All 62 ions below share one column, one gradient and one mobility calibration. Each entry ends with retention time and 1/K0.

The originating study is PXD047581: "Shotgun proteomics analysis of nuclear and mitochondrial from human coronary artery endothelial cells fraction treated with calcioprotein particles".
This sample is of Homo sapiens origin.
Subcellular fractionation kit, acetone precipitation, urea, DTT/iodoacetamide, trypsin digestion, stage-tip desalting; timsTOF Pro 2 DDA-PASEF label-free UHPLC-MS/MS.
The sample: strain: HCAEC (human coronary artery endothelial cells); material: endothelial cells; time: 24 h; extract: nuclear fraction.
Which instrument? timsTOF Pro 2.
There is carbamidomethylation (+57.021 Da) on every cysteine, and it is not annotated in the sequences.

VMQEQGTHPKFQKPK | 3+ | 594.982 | 8.1 min | 0.917
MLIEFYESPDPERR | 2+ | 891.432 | 32.4 min | 1.122
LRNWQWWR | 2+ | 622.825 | 27.8 min | 0.915
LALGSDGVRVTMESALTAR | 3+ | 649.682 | 36.1 min | 0.940
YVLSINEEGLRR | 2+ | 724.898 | 23.8 min | 1.032
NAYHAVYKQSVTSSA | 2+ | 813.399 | 10.7 min | 1.035
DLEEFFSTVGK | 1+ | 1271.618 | 43.9 min | 1.542
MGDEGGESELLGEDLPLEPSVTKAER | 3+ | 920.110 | 40.1 min | 0.993
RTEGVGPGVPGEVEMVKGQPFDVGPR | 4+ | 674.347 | 32.6 min | 0.927
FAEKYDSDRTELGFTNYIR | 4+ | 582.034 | 30.2 min | 0.864
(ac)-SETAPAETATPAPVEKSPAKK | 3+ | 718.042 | 13.7 min | 0.906
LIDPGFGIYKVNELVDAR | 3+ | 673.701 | 44.3 min | 0.890
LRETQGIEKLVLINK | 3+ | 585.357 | 26.6 min | 0.868
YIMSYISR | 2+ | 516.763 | 24.0 min | 0.855
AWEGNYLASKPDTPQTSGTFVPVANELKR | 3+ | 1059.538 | 34.9 min | 1.067
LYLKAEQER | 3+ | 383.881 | 10.0 min | 0.750
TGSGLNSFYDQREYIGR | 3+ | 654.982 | 26.0 min | 0.866
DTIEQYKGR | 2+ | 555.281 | 8.5 min | 0.892
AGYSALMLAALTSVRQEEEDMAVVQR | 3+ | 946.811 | 50.9 min | 1.174
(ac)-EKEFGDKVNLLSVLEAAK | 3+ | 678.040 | 45.7 min | 0.890
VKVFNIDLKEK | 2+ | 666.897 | 22.7 min | 0.990
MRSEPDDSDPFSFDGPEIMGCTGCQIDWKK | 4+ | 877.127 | 41.4 min | 1.038
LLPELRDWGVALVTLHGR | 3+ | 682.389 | 45.9 min | 0.967
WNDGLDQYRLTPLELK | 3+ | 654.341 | 40.5 min | 0.863
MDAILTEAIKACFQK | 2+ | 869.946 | 39.1 min | 1.173
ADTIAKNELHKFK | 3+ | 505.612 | 9.8 min | 0.803
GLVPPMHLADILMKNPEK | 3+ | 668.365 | 42.5 min | 0.904
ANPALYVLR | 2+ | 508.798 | 27.3 min | 0.843
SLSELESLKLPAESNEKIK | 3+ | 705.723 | 30.4 min | 0.959
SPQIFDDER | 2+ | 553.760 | 16.7 min | 0.870
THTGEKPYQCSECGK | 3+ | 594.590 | 7.0 min | 0.839
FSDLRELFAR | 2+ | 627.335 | 34.6 min | 0.938
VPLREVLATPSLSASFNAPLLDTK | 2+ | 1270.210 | 46.6 min | 1.333
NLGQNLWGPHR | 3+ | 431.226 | 19.0 min | 0.742
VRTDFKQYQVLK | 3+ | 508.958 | 17.3 min | 0.820
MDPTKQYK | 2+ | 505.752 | 8.0 min | 0.845
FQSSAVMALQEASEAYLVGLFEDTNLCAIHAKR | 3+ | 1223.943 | 52.9 min | 1.253
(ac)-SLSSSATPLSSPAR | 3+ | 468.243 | 22.4 min | 0.747
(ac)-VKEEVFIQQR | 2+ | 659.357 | 23.4 min | 0.967
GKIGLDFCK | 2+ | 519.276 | 17.3 min | 0.856
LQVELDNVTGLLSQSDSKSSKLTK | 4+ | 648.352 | 37.3 min | 0.894
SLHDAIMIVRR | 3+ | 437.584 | 18.9 min | 0.750
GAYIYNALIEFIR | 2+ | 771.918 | 51.7 min | 1.043
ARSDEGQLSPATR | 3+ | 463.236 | 8.2 min | 0.741
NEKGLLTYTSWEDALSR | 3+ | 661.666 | 39.6 min | 0.847
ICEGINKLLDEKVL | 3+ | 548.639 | 37.6 min | 0.831
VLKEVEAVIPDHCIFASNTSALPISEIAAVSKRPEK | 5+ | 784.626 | 43.5 min | 1.017
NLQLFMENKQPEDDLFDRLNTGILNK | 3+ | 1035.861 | 46.5 min | 1.080
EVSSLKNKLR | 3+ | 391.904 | 8.2 min | 0.724
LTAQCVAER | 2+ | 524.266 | 10.2 min | 0.835
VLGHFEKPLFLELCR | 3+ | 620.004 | 36.4 min | 0.892
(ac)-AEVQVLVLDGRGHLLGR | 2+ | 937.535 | 43.4 min | 1.195
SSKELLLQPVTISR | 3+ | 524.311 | 28.1 min | 0.812
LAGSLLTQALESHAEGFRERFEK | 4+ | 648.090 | 39.1 min | 0.881
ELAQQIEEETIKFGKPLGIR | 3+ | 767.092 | 41.6 min | 0.997
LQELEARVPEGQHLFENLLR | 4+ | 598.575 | 40.8 min | 0.894
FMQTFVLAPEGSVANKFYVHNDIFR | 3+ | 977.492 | 45.3 min | 1.115
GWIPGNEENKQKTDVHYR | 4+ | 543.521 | 13.1 min | 0.809
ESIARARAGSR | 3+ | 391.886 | 9.4 min | 0.711
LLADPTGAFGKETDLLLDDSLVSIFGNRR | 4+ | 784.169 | 52.2 min | 0.974
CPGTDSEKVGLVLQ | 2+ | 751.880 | 25.9 min | 1.018
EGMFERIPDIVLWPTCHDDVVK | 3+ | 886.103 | 47.4 min | 1.007